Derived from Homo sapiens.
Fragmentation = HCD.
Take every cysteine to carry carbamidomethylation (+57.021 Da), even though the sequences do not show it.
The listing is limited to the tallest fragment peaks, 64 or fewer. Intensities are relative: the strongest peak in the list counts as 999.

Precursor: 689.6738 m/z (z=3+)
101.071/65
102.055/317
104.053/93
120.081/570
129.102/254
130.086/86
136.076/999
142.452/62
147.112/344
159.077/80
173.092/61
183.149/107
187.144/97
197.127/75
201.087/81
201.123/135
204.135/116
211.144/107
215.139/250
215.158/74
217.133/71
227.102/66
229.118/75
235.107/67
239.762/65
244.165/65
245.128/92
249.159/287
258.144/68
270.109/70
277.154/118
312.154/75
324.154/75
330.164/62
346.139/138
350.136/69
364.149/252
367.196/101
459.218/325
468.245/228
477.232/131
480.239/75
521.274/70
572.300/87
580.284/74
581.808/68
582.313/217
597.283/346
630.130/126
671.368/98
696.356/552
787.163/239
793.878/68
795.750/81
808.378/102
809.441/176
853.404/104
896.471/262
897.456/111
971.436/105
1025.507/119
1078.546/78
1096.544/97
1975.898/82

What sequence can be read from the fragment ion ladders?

Given a precursor m/z of 689.6738 and a charge of 3+, the neutral mass equals 2066.000 Da.

y series, C-terminal end first, starting from the mass of water plus a proton (19.018):
y1 147.112: +128.094 = K
y2 204.135: +57.023 = G
y3 367.196: +163.061 = Y
y4 468.245: +101.049 = T
y5 597.283: +129.038 = E
y6 696.356: +99.073 = V
y7 809.441: +113.085 = L/I
y8 896.471: +87.030 = S
y9 1025.507: +129.036 = E
y10 1096.544: +71.037 = A
Last y ion to MH+: 970.46 = a gap that this step does not resolve

b-ion series, N-terminus onward, starting at 1.007 (a proton):
b2 277.154: +276.147 = a gap (could be L/I + Y, in either order)
b 808.378: +531.224 = a gap that this step does not resolve
b 971.436: +163.058 = Y

These singly charged ions give only part of the sequence: {276.147}{531.224}YAESLVETYGK. Mass does not tell L from I, so L stands for either.

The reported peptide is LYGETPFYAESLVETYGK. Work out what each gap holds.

LY accounts for the 276.147 gap (calc. 276.147).
GETPF accounts for the 531.224 gap (calc. 531.233).
Its calculated mass is 2065.988 Da, and the precursor gives 2066.000.

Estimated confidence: 99%
Fragment assignments: 136.08 = Y immonium; 120.08 = F immonium; 696.36 = y6; 597.28 = y5; 147.11 = y1; 102.06 = E immonium; 249.16 = a2; 896.47 = y8; 129.10 = y1-H2O; 364.15 = internal YAE; 468.25 = y4; 809.44 = y7; 346.14 = internal YAE-H2O; 201.12 = internal SL; 1025.51 = y9; 277.15 = b2; 204.14 = y2; 971.44 = b8; 808.38 = b7; 367.20 = y3; 1096.54 = y10; 245.13 = internal PF; 130.09 = y1-NH3; 201.09 = internal AE; 1078.55 = y10-H2O; 312.15 = internal ESL-H2O; 229.12 = internal VE; 217.13 = internal PF-CO; 350.14 = internal YGE; 793.88 = y14-H2O++; 235.11 = internal YA; 330.16 = internal ESL; 173.09 = internal AE-CO